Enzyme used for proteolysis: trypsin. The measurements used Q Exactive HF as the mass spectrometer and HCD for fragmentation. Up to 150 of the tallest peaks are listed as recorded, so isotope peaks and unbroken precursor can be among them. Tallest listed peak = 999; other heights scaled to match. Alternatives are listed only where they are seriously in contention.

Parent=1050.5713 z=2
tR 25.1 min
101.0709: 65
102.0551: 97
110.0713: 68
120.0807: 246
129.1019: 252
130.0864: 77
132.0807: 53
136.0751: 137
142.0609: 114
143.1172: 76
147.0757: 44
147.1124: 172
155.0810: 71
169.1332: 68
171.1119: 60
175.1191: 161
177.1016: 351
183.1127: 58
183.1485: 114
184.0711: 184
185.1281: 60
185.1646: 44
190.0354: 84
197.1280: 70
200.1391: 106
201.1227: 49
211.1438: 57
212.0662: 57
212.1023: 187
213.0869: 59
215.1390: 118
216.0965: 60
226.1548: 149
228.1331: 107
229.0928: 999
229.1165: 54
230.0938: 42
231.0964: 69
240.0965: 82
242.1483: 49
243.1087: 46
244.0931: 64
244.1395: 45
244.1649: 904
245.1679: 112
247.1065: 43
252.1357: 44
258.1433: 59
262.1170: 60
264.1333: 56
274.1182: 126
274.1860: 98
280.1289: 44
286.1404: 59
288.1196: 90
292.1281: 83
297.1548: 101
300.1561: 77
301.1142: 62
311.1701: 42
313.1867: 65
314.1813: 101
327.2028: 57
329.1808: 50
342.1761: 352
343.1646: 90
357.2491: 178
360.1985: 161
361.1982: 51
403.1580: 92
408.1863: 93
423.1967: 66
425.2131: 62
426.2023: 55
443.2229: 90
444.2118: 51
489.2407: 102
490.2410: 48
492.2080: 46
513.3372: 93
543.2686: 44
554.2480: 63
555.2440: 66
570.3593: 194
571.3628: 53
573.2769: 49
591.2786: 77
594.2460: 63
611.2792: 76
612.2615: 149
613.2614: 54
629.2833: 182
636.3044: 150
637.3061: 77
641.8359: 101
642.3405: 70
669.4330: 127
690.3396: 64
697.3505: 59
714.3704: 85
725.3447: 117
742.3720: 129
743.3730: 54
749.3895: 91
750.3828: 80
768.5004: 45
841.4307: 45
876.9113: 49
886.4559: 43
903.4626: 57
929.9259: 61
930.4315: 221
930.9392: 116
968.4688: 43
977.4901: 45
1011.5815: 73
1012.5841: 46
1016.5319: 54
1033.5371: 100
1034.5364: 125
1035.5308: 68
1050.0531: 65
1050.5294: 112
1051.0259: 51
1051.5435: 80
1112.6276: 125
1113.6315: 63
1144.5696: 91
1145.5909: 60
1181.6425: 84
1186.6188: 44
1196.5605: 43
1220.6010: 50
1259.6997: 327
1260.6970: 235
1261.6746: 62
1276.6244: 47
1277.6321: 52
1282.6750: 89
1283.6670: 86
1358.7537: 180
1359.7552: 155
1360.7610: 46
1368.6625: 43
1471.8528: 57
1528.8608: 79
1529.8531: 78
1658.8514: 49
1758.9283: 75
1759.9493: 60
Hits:
  (cam)-GNITEGLVFTNEVVGGVIPK, probability 55%
  something unlisted, probability 45%
Neutral mass: 2099.128 Da
What each peak is: 102.0551 is immonium E, 120.0807 is immonium F, 129.1019 is y1-H2O, 130.0864 is y1-NH3, 143.1172 is int(GL-CO), 147.1124 is y1, 171.1119 is int(GL), 183.1485 is int(IP-CO), 197.1280 is int(IT-H2O), 200.1391 is int(NI-CO), 201.1227 is int(EV-CO), 211.1438 is int(IP), 212.0662 is b2-NH3, 213.0869 is int(TE-H2O), 215.1390 is int(IT), 216.0965 is int(TN), 226.1548 is y2-H2O, 228.1331 is int(NI), 229.0928 is b2, 229.1165 is int(EV), 230.0938 is b2 isotope, 231.0964 is int(TE), 244.0931 is int(NE), 244.1649 is y2, 245.1679 is y2 isotope, 288.1196 is int(TEG), 300.1561 is int(EGL), 311.1701 is int(NIT-H2O), 313.1867 is int(VVGG), 314.1813 is a3, 327.2028 is int(GGVI), 329.1808 is int(NIT), 342.1761 is b3, 357.2491 is y3, 425.2131 is b4-H2O, 426.2023 is b4-NH3, 443.2229 is b4, 492.2080 is int(FTNE), 513.3372 is y5, 555.2440 is b5-NH3, 570.3593 is y6, 571.3628 is y6 isotope, 611.2792 is b6-H2O, 612.2615 is b6-NH3, 613.2614 is b6-NH3 isotope, 629.2833 is b6, 669.4330 is y7, 725.3447 is b7-NH3, 742.3720 is b7, 743.3730 is b7 isotope, 768.5004 is y8, 841.4307 is b8, 1011.5815 is y10, 1012.5841 is y10 isotope, 1112.6276 is y11, 1113.6315 is y11 isotope, 1259.6997 is y12, 1260.6970 is y12 isotope, 1358.7537 is y13, 1359.7552 is y13 isotope, 1360.7610 is y13 2nd isotope, 1471.8528 is y14, 1528.8608 is y15, 1529.8531 is y15 isotope